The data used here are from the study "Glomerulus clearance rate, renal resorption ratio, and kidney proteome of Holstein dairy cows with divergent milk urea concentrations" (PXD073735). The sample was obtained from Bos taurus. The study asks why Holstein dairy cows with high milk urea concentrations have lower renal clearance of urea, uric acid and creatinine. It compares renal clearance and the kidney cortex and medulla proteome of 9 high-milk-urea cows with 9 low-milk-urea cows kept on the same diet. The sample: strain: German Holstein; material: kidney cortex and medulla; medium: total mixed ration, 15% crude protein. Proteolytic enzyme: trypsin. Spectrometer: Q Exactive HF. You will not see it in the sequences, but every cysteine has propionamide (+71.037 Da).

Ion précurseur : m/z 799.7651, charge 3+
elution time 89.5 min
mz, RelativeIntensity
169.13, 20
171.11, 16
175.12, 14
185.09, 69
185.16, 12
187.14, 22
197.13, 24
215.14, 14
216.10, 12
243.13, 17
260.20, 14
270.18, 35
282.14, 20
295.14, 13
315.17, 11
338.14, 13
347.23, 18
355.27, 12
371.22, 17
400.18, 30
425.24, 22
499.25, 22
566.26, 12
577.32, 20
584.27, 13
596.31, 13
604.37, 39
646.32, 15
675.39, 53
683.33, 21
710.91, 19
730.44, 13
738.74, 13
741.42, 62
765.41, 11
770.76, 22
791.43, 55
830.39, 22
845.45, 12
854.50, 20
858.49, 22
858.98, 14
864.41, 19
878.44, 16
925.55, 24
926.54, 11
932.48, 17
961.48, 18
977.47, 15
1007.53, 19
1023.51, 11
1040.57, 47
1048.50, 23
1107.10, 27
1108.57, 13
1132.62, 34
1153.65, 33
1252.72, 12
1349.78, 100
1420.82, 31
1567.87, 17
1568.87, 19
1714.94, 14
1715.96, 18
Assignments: 260.20: y2 +LK; 347.23: y3 +S; 604.37: y6 +GSL; 741.42: y7 +H; 371.22: y7++; 854.50: y8 +I; 925.55: y9 +A; 1040.57: y10 +D; 1153.65: y11 +L; 577.32: y11++; 1252.72: y12 +V; 1349.78: y13 +P; 675.39: y13++; 1420.82: y14 +A; 710.91: y14++; 1567.87: y15 +F; 1714.94: y16 +F; 1107.10: y21++; 770.76: y22+++ +P; 185.09: b2 +SP; 282.14: b3 +P; 584.27: b6 +SSQ; 683.33: b7 +V; 830.39: b8 +F; 977.47: b9 +F; 1048.50: b10 +A; 566.26: b6-H2O; 169.13: int PV-CO; 197.13: int PV; 216.10: int SQ; 295.14: int FF; 315.17: int SQV; 400.18: int PSSQ; 425.24: int PVLD; 499.25: int PSSQV; 596.31: int PPSSQV; 646.32: int PSSQVF; 1568.87: y15 isotope
First choice: SPPSSQVFFAPVLDAIHGSLSLK [secure]
Theoretical neutral mass: 2396.2740 Da
Cleavages seen: 17 of 22
Protein match: Endothelial cell adhesion molecule (ESAM, Q2KJA9)
Residues: 196-218
Taxon: Bos taurus
Measured neutral mass: 2396.273 Da